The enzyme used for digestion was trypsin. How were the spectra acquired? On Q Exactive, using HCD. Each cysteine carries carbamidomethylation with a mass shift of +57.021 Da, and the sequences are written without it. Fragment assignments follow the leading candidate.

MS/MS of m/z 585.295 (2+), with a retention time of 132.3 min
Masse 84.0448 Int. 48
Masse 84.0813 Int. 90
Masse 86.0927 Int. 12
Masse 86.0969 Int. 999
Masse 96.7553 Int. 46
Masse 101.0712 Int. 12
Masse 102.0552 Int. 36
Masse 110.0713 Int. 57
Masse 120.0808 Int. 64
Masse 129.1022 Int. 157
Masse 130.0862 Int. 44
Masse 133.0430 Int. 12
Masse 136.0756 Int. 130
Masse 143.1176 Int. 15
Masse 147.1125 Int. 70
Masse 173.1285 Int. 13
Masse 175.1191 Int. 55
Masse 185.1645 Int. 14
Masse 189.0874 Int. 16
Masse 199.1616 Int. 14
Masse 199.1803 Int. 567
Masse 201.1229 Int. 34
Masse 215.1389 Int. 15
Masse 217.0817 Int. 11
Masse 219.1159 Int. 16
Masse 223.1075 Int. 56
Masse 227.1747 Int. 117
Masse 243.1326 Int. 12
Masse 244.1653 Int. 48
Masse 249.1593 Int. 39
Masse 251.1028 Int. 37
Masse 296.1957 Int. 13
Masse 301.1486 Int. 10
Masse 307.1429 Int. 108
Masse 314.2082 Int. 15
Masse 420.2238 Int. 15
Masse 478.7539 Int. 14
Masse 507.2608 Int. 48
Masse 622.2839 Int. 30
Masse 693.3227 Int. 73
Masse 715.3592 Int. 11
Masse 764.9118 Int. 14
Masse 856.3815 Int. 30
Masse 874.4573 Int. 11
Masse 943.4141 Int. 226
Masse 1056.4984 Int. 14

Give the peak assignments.
147.1125,y1 +K
307.1429,y2 +C
420.2238,y3 +L
507.2608,y4 +S
622.2839,y5 +D
693.3227,y6 +A
856.3815,y7 +Y
943.4141,y8 +S
1056.4984,y9 +I
227.1747,b2 +II
314.2082,b3 +S
129.1022,y1-H2O
130.0862,y1-NH3
296.1957,b3-H2O
199.1803,a2
173.1285,int. IS-CO
201.1229,int. IS
223.1075,int. SY-CO
251.1028,int. SY
84.0813,K-NH3 immonium
86.0969,L/I immonium
133.0430,C(cam) immonium
136.0756,Y immonium

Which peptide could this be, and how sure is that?
IISYADSLCK
Confidence: confident

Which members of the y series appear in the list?
y1, y2, y3, y4, y5, y6, y7, y8 and y9.

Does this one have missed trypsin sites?
Zero missed sites.

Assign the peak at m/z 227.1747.
The peak at m/z 227.1747 is the ion b2, which here means the first 2 residues (II), charge 1+.

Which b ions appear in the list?
b2 and b3.